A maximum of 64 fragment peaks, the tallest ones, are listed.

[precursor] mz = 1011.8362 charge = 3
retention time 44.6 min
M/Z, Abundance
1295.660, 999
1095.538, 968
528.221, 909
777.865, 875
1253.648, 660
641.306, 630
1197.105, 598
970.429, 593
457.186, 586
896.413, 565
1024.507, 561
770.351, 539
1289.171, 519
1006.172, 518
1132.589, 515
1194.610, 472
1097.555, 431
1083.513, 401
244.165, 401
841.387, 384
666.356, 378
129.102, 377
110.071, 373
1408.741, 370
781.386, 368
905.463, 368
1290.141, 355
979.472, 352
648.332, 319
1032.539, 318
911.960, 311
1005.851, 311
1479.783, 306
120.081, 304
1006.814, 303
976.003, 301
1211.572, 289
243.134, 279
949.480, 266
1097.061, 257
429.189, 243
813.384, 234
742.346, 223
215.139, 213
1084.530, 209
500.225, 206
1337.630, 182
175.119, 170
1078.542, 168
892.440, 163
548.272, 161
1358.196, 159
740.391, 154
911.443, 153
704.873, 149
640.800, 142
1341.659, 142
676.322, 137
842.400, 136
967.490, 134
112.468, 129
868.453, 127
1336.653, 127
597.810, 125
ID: STMHALEAEIQSANAAITVAKDDLNYTR
Confidence in the match: 99%
Formula: C128H209N37O46S; Monoisotopic mass: 3032.4873 Da; Backbone bonds with an ion: 21 of 27; Protein's organism: Akkermansia muciniphila; Residues the ladder does not order: S1-M3, A13-N14, L24-T27
Fragment assignments:
- 110.071: imm. H
- 175.119: y1
- 215.139: int IT
- 243.134: int LE
- 429.189: a4
- 457.186: b4
- 500.225: a5
- 528.221: b5
- 548.272: y9^2
- 597.810: y10^2
- 640.800: b12-H2O^2
- 641.306: b6
- 648.332: y11^2
- 666.356: y5
- 676.322: b13-H2O^2
- 704.873: y12^2
- 740.391: y13^2
- 742.346: b14^2
- 770.351: b7
- 777.865: b15^2
- 781.386: y6
- 813.384: b16^2
- 841.387: b8
- 868.453: y16^2
- 896.413: y7
- 905.463: y25^3
- 911.443: b18-H2O^2
- 911.960: y17^2
- 967.490: y18-NH3^2
- 970.429: b9
- 976.003: y18^2
- 1006.172: precursor-NH3^3
- 1024.507: y8
- 1032.539: y19^2
- 1083.513: b10
- 1095.538: y9
- 1097.061: y20^2
- 1097.555: y20^2 isotope
- 1132.589: y21^2
- 1194.610: y10
- 1197.105: y22^2
- 1211.572: b11
- 1253.648: y23^2
- 1289.171: y24^2
- 1295.660: y11
- 1408.741: y12
- 1479.783: y13

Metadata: Sampled organism(s): Akkermansia muciniphila ATCC BAA-835. Sample details: strain: MucT (ATCC BAA-835); material: cells; medium: basal medium; treatment: vehicle control; time: 12 h. Peptides were produced with trypsin as the protease. The instrument was Orbitrap Exploris 480, and the fragmentation method was HCD.